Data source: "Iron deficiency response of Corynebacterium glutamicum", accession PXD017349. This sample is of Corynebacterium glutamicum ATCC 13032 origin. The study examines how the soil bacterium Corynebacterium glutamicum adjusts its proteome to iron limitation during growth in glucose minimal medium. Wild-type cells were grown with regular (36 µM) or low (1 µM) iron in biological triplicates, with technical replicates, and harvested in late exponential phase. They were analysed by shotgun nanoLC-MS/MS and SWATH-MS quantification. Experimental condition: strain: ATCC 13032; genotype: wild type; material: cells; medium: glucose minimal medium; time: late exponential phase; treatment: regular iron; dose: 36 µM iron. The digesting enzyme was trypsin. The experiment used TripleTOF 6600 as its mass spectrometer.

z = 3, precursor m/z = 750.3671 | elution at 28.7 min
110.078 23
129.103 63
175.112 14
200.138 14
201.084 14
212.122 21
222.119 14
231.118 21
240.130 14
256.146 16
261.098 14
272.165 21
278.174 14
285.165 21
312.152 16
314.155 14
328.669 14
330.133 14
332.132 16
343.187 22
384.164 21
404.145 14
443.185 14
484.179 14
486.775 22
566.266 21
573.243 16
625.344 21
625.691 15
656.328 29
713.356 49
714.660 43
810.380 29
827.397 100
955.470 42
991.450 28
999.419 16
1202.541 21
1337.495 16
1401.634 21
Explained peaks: [(272.165, "y2+ +PR"), (656.328, "y6+"), (328.669, "y6++"), (713.356, "y7+ +G"), (827.397, "y8+ +N"), (200.138, "b2+ +KA"), (810.380, "y8-NH3+"), (1202.541, "y11-NH3+")]
Candidates, best first:
1. KAIEAEMEKQTYNGPSEAPR, weak, 60%
2. something unlisted, weak, 40%
Observed mass: 2248.079 Da